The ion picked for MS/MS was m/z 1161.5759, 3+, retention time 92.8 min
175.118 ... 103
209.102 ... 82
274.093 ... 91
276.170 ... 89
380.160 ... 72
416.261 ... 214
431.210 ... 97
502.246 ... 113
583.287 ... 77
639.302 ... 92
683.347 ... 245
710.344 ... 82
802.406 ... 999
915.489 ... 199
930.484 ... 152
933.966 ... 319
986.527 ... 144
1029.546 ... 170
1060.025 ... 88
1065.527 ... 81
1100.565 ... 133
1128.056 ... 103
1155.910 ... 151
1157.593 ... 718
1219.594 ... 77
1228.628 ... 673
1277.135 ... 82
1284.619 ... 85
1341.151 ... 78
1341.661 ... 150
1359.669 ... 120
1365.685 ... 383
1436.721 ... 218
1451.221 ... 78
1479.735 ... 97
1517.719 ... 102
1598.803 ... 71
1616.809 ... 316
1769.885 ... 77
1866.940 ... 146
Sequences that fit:
  YSFKGPHLVQSDGTVPFWAHAGNAIPSSDQIR [very high, 99%]
Elemental formula: C158H232N44O46
Calculated mass: 3481.7167 Da
Matched intensity: 81%
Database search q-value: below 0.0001
Protein match: Protein ERGIC-53 (LMAN1, P49257)
Position in protein: 50-81
Taxon: Homo sapiens
Stretches of unproven order: Y1-G5, P6-L8, Q10-D12, G13-V15, F17-W18, A21-G22, P26-D29, Q30-I31
Annotation: [(175.118, "y1"), (209.102, "int. AH"), (276.170, "int. FK"), (380.160, "b3-H2O"), (416.261, "y3"), (431.210, "int. PFW"), (502.246, "int. PFWA"), (583.287, "b5"), (639.302, "int. PFWAH"), (683.347, "y13^2"), (710.344, "int. PFWAHA"), (802.406, "y7"), (915.489, "y8"), (930.484, "b8"), (933.966, "y17^2"), (986.527, "y9"), (1029.546, "b9"), (1100.565, "y10"), (1128.056, "b20^2"), (1155.910, "p-NH3^3"), (1228.628, "y12"), (1277.135, "y24^2"), (1284.619, "b24^2"), (1341.661, "b12-H2O"), (1359.669, "b12"), (1365.685, "y13"), (1436.721, "y14"), (1598.803, "b15-H2O"), (1616.809, "b15"), (1769.885, "y16"), (1866.940, "y17")]

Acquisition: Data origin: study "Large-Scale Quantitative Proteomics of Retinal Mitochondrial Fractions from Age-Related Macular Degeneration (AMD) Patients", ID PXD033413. The sample comes from Homo sapiens. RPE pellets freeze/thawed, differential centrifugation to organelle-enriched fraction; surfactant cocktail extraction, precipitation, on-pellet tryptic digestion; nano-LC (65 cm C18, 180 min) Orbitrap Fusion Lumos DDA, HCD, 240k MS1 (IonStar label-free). Sample details: material: retinal pigment epithelium, organelle-enriched fraction; clinical group: no AMD (Minnesota Grading System stage 1). The digesting enzyme was trypsin. The instrument was Orbitrap Fusion Lumos.